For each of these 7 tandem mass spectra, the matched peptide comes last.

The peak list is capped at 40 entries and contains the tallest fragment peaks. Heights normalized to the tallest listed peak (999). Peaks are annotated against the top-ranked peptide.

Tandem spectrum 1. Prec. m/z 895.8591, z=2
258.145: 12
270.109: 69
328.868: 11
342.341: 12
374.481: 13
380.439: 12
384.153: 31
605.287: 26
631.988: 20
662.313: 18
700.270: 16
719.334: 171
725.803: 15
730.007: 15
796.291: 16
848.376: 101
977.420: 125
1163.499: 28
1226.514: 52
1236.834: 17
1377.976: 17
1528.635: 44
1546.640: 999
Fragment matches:
y7 605.29
y8 662.31
y9 719.33
y10 848.38
y11 977.42
y12 1163.50
y16 1546.64
y2-18 258.15
y16-18 1528.64
b7-18 796.29
DPG internal 270.11
PGDN internal 384.15
What it could be:
1. EDPGDNWEEGGGGSGAEK, 90%
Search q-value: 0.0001

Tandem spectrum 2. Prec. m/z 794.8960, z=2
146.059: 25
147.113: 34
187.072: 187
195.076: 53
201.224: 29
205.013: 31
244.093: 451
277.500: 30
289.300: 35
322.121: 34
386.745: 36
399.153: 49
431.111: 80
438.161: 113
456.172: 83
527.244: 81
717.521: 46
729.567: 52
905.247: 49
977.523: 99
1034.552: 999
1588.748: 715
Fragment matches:
y1 147.11
y8 977.52
y9 1034.55
b4 399.15
b5 456.17
b2-18 195.08
b5-18 438.16
GE internal 187.07
GEG internal 244.09
What it could be:
1. [Gln->pyro-Glu]-QTGEGVGPQEYTLVK, 90%
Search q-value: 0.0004

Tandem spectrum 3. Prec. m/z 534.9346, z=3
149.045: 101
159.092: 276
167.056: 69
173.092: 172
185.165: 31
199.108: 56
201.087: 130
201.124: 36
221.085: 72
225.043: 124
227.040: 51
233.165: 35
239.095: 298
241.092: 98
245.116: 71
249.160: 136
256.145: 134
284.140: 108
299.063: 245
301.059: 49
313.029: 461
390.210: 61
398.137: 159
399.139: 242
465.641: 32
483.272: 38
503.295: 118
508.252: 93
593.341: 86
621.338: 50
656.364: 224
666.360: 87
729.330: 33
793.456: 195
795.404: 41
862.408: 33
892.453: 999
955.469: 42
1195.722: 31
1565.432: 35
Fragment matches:
y3 390.21
y4 503.30
y5 666.36
y6 795.40
y7 892.45
b2 201.09
a2 173.09
immonium W 159.09
What it could be:
1. AELNPWPEYINTR, 99%
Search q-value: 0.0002

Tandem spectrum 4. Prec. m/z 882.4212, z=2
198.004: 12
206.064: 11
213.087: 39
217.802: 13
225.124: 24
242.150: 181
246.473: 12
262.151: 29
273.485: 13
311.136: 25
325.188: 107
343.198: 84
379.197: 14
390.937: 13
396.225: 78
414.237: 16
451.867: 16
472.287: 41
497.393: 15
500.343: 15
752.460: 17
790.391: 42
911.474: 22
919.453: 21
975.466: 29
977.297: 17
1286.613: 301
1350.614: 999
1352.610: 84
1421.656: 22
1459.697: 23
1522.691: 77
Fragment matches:
y2 262.15
y4 472.29
y7 790.39
y9 975.47
y12 1350.61
y13 1421.66
y14 1522.69
b2 242.15
b3 343.20
b4 414.24
y9-64 911.47
y12-64 1286.61
b2-17 225.12
b3-18 325.19
b4-18 396.23
PD internal 213.09
What it could be:
1. LQTAPDYGQGM[Oxidation]NPISR, 90%
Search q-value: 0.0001

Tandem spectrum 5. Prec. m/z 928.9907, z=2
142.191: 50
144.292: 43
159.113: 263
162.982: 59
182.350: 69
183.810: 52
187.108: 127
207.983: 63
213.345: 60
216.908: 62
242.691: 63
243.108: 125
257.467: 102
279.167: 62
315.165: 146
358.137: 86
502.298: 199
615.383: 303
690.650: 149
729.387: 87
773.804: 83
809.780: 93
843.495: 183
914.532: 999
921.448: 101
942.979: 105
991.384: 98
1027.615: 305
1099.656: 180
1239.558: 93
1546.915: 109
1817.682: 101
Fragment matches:
y4 502.30
y5 615.38
y7 843.50
y8 914.53
y9 1027.62
b2 187.11
b3 315.17
a2 159.11
QN internal 243.11
QND internal 358.14
What it could be:
1. SVQNDSQALAEVLNQLK, 90%
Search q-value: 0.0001

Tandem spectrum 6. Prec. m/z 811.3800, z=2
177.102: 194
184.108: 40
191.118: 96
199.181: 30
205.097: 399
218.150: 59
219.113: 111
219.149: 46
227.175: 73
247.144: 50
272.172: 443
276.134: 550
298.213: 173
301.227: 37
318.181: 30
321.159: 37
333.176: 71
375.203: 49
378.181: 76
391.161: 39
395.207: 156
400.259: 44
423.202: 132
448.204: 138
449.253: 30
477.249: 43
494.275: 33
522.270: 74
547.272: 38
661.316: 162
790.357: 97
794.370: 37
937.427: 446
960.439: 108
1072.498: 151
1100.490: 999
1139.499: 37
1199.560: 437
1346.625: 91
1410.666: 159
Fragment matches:
y2 218.15
y3 333.18
y4 448.20
y5 547.27
y6 661.32
y7 790.36
y8 937.43
y9 1100.49
y10 1199.56
y11 1346.63
b2 205.10
b3 276.13
b4 423.20
b5 522.27
a2 177.10
a4 395.21
a5 494.28
FA-28 internal 191.12
FA internal 219.11
FV-28 internal 219.15
FV internal 247.14
AFV internal 318.18
FEN internal 391.16
What it could be:
1. GFAFVYFENVDDAK, 99%
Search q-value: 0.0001

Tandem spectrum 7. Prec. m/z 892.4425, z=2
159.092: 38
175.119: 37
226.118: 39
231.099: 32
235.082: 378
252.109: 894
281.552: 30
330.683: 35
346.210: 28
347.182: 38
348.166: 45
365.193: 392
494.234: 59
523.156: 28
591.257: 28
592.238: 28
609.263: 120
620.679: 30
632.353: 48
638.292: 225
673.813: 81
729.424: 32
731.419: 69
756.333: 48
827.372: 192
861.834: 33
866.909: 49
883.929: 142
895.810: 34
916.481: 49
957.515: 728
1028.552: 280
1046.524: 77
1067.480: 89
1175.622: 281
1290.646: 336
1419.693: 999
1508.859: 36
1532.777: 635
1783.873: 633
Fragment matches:
y1 175.12
y5 632.35
y6 731.42
y8 957.52
y9 1028.55
y10 1175.62
y11 1290.65
y12 1419.69
y13 1532.78
b2 252.11
b3 365.19
b4 494.23
b5 609.26
b6 756.33
b7 827.37
b2-17 235.08
b3-18 347.18
b3-17 348.17
b5-18 591.26
b5-17 592.24
precursor-17^2 883.93
precursor 1783.87
immonium W 159.09
What it could be:
1. NHIEDFAPEVAWVTR, 99%
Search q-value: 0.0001

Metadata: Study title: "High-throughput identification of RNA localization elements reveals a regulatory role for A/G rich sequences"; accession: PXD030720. Species: Mus musculus. The protein sample was treated with trypsin for digestion. Data acquired on Q Exactive HF. Fragment m/z values are singly charged equivalents where a charge could be assigned, and as recorded otherwise.